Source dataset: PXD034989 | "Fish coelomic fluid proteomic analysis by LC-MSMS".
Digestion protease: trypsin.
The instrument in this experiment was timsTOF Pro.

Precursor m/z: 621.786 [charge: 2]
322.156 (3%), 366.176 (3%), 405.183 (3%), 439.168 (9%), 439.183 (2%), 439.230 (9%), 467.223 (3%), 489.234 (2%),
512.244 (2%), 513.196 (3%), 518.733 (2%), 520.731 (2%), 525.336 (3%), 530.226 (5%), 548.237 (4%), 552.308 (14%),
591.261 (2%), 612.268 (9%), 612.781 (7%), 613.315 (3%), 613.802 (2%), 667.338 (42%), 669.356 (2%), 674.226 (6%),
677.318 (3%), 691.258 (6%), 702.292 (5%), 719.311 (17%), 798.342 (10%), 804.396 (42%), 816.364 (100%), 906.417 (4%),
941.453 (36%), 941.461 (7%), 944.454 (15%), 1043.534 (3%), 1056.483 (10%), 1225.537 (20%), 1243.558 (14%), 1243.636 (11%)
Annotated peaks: 366.18 (int(HDI)), 439.17 (b3), 439.23 (y3), 467.22 (int(HDIT)), 552.31 (y4), 612.78 (prec-H2O^2+), 667.34 (y5), 691.26 (b5), 804.40 (y6), 941.46 (y7), 1056.48 (y8)
Top hit: WDHHDITYR
Probability: 99%
Other candidates: none close
Elemental formula: C56H75N17O16 | Matched intensity: 34%
Another precursor seems to contribute: SLVKPPSAEC[Carbamidomethyl]R, 2+, precursor 622.33. Ions: 525.34 (b5), 719.31 (y6), 816.36 (y7), 944.45 (y8), 1043.53 (y9)